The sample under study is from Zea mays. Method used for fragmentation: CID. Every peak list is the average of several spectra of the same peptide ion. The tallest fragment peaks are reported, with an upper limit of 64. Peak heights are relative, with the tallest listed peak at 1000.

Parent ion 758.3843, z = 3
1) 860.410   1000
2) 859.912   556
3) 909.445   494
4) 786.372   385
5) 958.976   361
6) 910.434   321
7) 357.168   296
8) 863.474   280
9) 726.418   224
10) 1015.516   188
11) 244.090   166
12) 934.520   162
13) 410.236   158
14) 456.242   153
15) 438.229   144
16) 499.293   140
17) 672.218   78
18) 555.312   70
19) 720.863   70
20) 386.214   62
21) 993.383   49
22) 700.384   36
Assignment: ENIVVFMYDDIAHNILNPR [99%]
Molecular formula: C102H157N27O30S | Bonds covered: 11 of 18 | Residues whose order the peaks leave open: E1-N2, Y8-I11, N14-I15, N17-R19
What each peak is: 244.090 = b2+, 357.168 = b3+, 386.214 = y3+, 438.229 = b4-H2O+, 456.242 = b4+, 499.293 = y4+, 555.312 = b5+, 720.863 = y12++, 726.418 = y6+, 786.372 = y13++, 859.912 = y14++, 860.410 = y14++ M+1, 863.474 = y7+, 909.445 = y15++, 934.520 = y8+, 958.976 = y16++, 1015.516 = y17++